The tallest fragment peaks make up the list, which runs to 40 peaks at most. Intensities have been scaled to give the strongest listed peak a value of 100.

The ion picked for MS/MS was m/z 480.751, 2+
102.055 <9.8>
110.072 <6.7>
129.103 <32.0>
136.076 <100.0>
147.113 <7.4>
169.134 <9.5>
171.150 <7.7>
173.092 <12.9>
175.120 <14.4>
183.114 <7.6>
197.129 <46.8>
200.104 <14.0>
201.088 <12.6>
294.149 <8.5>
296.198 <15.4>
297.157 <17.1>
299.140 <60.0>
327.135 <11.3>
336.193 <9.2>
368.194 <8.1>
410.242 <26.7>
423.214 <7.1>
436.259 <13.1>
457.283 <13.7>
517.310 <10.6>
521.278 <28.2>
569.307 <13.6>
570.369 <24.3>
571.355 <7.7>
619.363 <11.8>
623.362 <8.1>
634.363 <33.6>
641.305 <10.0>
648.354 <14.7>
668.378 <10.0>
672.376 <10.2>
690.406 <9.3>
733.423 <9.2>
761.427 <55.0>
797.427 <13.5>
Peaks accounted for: y1 at 147.113 | y2 at 294.149 | y5 at 521.278 | y6 at 634.363 | y7 at 797.427 | b2 at 327.135 | y1-H2O at 129.103 | y7-CH4SO at 733.423 | a2 at 299.140 | Y immonium at 136.076
Best match: YYIGGLM(+15.99)K (0.99)
Theoretical neutral mass: 959.4786 Da | Share of listed intensity explained: 41% | Backbone bonds with an ion: 5 of 7 | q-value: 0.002 | Precursor neutral mass: 959.487 Da | Order taken from the database: G4-L6

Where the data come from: This one is from Desulfofundulus sp. TPOSR. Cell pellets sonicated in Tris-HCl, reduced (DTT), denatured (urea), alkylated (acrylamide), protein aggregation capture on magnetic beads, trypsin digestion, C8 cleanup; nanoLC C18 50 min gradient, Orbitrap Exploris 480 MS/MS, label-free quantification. The sample: strain: TPOSR (DSM 110707); genome: GCF_011393055.1; material: cells; treatment: lactate (20 mM) as electron donor; time: mid-exponential phase. The proteins were cleaved with trypsin. Fragmentation was carried out by HCD, with Orbitrap Exploris 480 as the instrument.